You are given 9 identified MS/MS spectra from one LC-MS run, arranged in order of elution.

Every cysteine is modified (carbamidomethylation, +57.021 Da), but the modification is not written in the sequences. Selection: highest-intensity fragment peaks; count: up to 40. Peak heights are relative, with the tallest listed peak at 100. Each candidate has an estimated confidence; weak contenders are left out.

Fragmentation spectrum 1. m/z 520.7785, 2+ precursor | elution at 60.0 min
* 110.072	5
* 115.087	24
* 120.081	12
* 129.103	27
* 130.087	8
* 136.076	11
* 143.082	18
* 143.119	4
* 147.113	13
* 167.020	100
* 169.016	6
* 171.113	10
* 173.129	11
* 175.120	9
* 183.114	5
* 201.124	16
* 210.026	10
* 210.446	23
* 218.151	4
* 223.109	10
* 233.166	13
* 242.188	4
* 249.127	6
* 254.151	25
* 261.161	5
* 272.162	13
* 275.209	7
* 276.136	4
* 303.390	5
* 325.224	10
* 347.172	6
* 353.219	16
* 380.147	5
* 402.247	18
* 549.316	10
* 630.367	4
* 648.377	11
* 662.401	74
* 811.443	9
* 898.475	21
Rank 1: AASYEMLKK
Match confidence: high, 99%
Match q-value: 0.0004
Fragment assignments:
ion	m/z
y1	147.113
y2	275.209
y5	648.377
y6	811.443
y7	898.475
b2	143.082
y1-H2O	129.103
y1-NH3	130.087
y5-H2O	630.367
a2	115.087
SYE internal	380.147
immonium Y	136.076

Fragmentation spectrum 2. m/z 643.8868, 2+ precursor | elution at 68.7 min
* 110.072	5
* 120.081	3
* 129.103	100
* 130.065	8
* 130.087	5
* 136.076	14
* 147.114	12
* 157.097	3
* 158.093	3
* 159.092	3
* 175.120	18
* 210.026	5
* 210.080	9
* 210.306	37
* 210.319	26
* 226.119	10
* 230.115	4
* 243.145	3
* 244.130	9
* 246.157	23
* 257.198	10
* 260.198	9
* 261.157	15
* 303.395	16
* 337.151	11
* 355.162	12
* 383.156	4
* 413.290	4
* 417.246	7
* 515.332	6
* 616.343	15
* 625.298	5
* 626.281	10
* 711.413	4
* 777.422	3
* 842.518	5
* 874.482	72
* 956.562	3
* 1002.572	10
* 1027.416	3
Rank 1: GVKKPFDQVIR
Match confidence: high, 99%
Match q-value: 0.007
Fragment assignments:
ion	m/z
y1	175.120
y4	515.332
y6	777.422
y7	874.482
y8	1002.572
b2	157.097
b4	413.290
y1-NH3	158.093
a2	129.103
a3	257.198
immonium F	120.081

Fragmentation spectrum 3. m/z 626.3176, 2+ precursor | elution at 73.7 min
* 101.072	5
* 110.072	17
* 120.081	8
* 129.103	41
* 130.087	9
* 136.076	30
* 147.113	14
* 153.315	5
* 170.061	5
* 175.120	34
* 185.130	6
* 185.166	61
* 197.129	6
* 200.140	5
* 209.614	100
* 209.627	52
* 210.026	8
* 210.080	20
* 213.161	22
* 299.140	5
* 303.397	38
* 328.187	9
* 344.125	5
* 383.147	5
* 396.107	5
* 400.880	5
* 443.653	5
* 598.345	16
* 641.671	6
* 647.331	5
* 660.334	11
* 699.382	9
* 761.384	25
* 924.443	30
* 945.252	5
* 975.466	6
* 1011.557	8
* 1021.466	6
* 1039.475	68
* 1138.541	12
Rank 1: IVDYTEENIR
Match confidence: high, 99%
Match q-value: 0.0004
Fragment assignments:
ion	m/z
y1	175.120
y5	660.334
y6	761.384
y7	924.443
y8	1039.475
y9	1138.541
b2	213.161
b3	328.187
y8-H2O	1021.466
a2	185.166
immonium Y	136.076

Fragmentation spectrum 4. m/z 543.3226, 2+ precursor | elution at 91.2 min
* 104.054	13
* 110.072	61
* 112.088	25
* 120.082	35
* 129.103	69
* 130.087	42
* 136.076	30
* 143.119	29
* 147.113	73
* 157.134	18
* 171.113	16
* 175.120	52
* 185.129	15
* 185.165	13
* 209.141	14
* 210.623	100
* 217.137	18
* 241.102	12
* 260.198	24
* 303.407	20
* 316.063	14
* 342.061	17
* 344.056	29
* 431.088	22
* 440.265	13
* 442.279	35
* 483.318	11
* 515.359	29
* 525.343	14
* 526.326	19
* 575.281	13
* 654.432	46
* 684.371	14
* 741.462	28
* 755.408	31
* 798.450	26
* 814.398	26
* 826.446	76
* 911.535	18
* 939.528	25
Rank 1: ERDGILAALK
Match confidence: high, 99%
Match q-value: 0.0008
Fragment assignments:
ion	m/z
y1	147.113
y2	260.198
y5	515.359
b6	684.371
b7	755.408
b8	826.446
b9	939.528
y1-H2O	129.103
y1-NH3	130.087
a8	798.450
a9	911.535
immonium R-NH3	112.088

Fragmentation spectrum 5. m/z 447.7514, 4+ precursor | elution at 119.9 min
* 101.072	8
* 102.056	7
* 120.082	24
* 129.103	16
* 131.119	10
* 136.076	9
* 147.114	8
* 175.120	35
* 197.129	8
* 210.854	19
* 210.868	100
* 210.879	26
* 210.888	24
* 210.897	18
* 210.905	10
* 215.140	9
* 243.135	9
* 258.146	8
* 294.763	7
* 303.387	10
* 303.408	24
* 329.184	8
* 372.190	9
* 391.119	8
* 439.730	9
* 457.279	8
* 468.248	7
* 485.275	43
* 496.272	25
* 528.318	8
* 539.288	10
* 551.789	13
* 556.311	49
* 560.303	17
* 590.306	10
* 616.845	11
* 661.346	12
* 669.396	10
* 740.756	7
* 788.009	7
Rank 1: KENIALQLEAAFRER
Match confidence: high, 99%
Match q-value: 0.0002
Fragment assignments:
ion	m/z
y1	175.120
y7++	439.730
y8++	496.272
y9++	560.303
y10++	616.845
b2	258.146
b3	372.190
b4	485.275
b5	556.311
b6	669.396
y4-NH3	590.306
y5-NH3	661.346
y9-NH3++	551.789
b4-NH3	468.248
b5-NH3	539.288
a4	457.279
a5	528.318
LE-CO internal	215.140
LE internal	243.135
immonium Q	101.072
immonium E	102.056
immonium F	120.082

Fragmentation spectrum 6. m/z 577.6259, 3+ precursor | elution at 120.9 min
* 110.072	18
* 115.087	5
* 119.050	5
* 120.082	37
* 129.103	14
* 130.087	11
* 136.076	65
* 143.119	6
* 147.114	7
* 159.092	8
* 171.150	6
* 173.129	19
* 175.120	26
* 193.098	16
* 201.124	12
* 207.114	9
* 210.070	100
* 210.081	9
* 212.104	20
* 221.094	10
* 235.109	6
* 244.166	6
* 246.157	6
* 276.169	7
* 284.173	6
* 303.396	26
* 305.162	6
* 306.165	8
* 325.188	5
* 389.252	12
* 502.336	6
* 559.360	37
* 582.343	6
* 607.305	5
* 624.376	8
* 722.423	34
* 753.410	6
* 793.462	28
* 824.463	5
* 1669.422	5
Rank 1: GYGCAGVSSVAYGLLTR
Match confidence: high, 99%
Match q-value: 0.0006
Fragment assignments:
ion	m/z
y1	175.120
y2	276.169
y3	389.252
y4	502.336
y5	559.360
y6	722.423
y7	793.462
b2	221.094
a2	193.098
immonium Y	136.076

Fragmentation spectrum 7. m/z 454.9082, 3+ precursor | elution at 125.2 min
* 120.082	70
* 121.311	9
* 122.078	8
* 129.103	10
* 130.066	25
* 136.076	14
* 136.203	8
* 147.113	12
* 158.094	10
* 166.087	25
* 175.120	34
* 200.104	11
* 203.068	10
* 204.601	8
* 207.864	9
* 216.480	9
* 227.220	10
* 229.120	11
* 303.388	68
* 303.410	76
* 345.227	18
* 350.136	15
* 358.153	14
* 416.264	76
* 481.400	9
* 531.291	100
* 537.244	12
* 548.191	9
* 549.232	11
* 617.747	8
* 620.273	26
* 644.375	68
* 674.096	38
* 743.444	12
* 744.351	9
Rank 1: SDFAQAVIDAGLR
Match confidence: high, 99%
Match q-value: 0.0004
Fragment assignments:
ion	m/z
y1	175.120
y3	345.227
y4	416.264
y5	531.291
y6	644.375
y7	743.444
b2	203.068
b3	350.136
b5	549.232
b6	620.273
y1-NH3	158.094
AQ internal	200.104
ID internal	229.120
immonium F	120.082

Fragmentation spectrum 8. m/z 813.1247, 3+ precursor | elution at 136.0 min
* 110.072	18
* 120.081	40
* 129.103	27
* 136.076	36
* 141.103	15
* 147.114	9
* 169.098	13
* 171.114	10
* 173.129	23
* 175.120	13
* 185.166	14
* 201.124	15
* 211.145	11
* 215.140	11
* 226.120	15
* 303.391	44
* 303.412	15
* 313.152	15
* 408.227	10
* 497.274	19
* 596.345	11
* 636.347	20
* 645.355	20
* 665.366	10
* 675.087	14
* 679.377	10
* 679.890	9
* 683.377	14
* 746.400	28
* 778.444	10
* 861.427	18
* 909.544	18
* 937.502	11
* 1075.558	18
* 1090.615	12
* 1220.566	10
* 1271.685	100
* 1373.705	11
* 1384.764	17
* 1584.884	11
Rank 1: SGLPAGSLAVSILPVTLDTPMNRK
Match confidence: fairly high, 90%
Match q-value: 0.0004
Fragment assignments:
ion	m/z
y1	147.114
y5	645.355
y6	746.400
y7	861.427
y9	1075.558
y11	1271.685
y11++	636.347
y12	1384.764
y14	1584.884
y21++	1090.615
b8	683.377
y1-H2O	129.103
b5-H2O	408.227
b8-H2O	665.366
PAG internal	226.120
PAGS internal	313.152
PAGSLA internal	497.274

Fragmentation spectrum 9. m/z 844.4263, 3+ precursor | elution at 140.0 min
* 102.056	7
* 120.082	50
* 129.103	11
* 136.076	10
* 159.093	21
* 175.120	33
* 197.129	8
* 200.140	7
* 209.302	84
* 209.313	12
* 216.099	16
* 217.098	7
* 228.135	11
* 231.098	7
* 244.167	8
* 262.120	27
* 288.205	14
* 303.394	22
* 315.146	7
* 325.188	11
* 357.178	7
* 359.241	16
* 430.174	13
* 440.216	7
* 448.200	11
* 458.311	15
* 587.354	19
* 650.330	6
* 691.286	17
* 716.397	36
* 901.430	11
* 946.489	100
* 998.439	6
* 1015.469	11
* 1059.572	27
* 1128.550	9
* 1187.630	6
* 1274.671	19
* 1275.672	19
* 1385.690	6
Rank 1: FNWQDPLNLESQLTEEEVAIR
Match confidence: high, 99%
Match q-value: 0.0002
Fragment assignments:
ion	m/z
y1	175.120
y2	288.205
y3	359.241
y4	458.311
y5	587.354
y6	716.397
y8	946.489
y9	1059.572
y10	1187.630
y11	1274.671
b2	262.120
b3	448.200
b5	691.286
b7	901.430
b8	1015.469
b9	1128.550
y12-H2O	1385.690
b8-NH3	998.439
LN-CO internal	200.140
SQ internal	216.099
LN internal	228.135
TE internal	231.098
WQ internal	315.146
PLN internal	325.188
NLE internal	357.178
WQD internal	430.174
DPLN internal	440.216
immonium E	102.056
immonium F	120.082
immonium W	159.093
y11 isotope	1275.672

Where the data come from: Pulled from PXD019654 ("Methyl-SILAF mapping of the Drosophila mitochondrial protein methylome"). The biological material was derived from Drosophila melanogaster. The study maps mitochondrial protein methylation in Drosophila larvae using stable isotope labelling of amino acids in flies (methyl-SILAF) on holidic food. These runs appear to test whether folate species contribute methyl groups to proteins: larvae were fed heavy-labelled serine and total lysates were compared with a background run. The digest was prepared with trypsin. The experiment used HCD for fragmentation.